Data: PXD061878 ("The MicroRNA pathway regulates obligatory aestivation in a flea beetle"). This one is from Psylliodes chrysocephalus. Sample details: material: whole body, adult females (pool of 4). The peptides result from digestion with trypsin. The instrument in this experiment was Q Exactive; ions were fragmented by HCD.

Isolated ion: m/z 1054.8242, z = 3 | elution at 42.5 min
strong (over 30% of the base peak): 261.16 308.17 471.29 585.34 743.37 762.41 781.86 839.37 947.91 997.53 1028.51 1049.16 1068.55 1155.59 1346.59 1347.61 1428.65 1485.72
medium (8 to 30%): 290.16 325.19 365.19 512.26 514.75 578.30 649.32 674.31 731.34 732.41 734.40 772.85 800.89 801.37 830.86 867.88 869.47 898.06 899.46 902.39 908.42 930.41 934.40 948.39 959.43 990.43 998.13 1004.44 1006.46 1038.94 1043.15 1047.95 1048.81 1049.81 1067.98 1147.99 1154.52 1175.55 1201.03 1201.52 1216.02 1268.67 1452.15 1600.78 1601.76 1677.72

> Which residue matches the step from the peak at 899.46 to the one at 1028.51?
A difference of 129.05 is observed; it matches glutamate (E), residue mass 129.04.

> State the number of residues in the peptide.
Peptide length = 29 residues.

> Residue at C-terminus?
Lysine (K)

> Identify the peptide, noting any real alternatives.
GLHGFHIHEFGDNTN[Deamidated]GC[Carbamidomethyl]ISAGAHFNPLNK
Confidence: high
Could also be: none

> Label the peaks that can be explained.
y11 1155.59
y4 471.29
b15 2+ 839.37
precursor-NH3 3+ 1049.16
y2 261.16
b7 762.41
b25 2+ 1346.59
b12 1347.61
y9 997.53
y14 2+ 743.37
b17 2+ 947.91
y14 1485.72
y10 1068.55
y5 585.34
b9 1028.51
b14 2+ 781.86
b3 308.17
y7 869.47
y27 3+ 998.13
y15 1600.78
y6 732.41
y17 2+ 908.42
b8 899.46
b13 2+ 731.34
b18 2+ 1004.44
y15 2+ 800.89
b15 1677.72
b6 649.32
b14-H2O 2+ 772.85
b3-H2O 290.16
b5 512.26
y12 1268.67
b19-H2O 2+ 1038.94
a7 734.40
precursor-H2O 3+ 1048.81
b9 2+ 514.75
internal NPL 325.19
y11 2+ 578.30
b12 2+ 674.31
b16 2+ 867.88
b4 365.19
b23 2+ 1216.02
y20 2+ 1067.98
b15-NH3 2+ 830.86
y22 2+ 1201.03
b19 2+ 1047.95